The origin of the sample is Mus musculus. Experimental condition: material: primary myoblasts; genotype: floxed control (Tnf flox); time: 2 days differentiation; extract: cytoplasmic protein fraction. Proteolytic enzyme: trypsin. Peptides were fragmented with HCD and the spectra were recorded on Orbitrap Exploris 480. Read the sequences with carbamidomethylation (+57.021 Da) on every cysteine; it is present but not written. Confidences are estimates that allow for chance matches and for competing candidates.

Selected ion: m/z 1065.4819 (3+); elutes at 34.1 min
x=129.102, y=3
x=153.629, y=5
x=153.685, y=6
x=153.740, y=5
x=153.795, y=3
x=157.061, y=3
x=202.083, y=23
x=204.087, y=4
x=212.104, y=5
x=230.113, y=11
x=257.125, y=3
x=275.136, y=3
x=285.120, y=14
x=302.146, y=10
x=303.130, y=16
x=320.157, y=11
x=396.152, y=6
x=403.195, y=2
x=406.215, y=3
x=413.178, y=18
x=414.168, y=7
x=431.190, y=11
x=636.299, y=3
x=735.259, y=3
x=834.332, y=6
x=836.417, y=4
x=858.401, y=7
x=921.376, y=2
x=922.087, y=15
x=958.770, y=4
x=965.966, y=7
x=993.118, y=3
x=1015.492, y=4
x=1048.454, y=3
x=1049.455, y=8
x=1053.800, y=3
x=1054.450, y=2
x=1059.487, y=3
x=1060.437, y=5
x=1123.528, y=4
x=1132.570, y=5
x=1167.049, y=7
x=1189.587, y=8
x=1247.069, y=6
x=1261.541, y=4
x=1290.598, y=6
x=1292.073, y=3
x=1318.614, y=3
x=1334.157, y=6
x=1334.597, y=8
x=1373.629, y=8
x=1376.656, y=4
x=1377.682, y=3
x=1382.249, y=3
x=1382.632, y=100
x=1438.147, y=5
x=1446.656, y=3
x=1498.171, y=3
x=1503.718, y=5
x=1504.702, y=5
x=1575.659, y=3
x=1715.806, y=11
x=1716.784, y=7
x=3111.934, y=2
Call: SNTQPSSCSSEVSKPDGAGEGPAQSLTEQMK [99%]
Mods: only the fixed ones
Precursor error: +3.1 ppm
Explained intensity: 66%
Cleavages seen: 17 of 30
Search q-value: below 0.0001
Protein: Sequestosome-1 (Sqstm1, Q64337)
Residues: 284-314
Protein's organism: Mus musculus
Marked peaks: y1-H2O at 129.102, b2 at 202.083, internal TQ-H2O at 212.104, internal TQ at 230.113, a3 at 275.136, b3-H2O at 285.120, b3 at 303.130, a4 at 403.195, y3 at 406.215, b4-H2O at 413.178, b4-NH3 at 414.168, b4 at 431.190, y5 at 636.299, y7 at 836.417, y17^2 at 858.401, y19^2 at 965.966, y20^2 at 1015.492, precursor-H2O^3 at 1059.487, y22^2 at 1123.528, y10 at 1132.570, y23^2 at 1167.049, y11 at 1189.587, y24^2 at 1247.069, y25^2 at 1290.598, y12 at 1318.614, y27-H2O^2 at 1373.629, y27^2 at 1382.632, y28-NH3^2 at 1438.147, y28^2 at 1446.656, y15 at 1503.718, y17 at 1715.806